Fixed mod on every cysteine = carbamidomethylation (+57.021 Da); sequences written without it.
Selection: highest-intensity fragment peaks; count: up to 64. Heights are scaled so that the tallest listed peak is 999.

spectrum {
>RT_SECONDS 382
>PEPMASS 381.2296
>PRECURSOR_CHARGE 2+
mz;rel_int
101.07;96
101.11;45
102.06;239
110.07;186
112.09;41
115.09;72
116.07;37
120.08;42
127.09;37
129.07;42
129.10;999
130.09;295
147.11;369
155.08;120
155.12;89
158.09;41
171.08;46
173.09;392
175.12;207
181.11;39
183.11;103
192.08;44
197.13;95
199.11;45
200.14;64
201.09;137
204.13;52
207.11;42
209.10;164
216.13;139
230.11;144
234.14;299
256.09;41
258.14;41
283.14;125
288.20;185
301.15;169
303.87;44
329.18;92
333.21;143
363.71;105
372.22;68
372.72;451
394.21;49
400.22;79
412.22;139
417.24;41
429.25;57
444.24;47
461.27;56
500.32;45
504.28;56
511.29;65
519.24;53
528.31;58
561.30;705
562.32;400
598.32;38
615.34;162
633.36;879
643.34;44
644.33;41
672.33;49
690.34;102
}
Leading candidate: KATQVSK
Match probability: 99%
Chemical formula: C32H60N10O11
Calculated monoisotopic mass: 760.4443 Da
Precursor mass error: +0.5 ppm
Termini: one end was not made by the enzyme
Residues whose order the peaks leave open: none
Fragment matches:
- y1, 147.11
- y2, 234.14
- y3, 333.21
- y4, 461.27
- y5, 562.32
- y6, 633.36
- b2, 200.14
- b4, 429.25
- b5, 528.31
- b6, 615.34
- y1-H2O, 129.10
- y1-NH3, 130.09
- y2-H2O, 216.13
- y4-NH3, 444.24
- b2-NH3, 183.11
- b4-NH3, 412.22
- b5-NH3, 511.29
- b6-NH3, 598.32
- a1, 101.11
- a5, 500.32
- prec-H2O²⁺, 372.22
- prec-NH3²⁺, 372.72
- int AT-H2O, 155.08
- int AT, 173.09
- int TQ, 230.11
- int ATQ-H2O, 283.14
- int ATQ, 301.15
- int TQV, 329.18
- int ATQV, 400.22
- immonium Q, 101.07

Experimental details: Organism of origin: Homo sapiens. The sample: material: right atrium biopsy; clinical group: mitral valve regurgitation; fraction: 5. Proteolysis was carried out with trypsin. The spectra come from Q Exactive, and fragmentation was by HCD.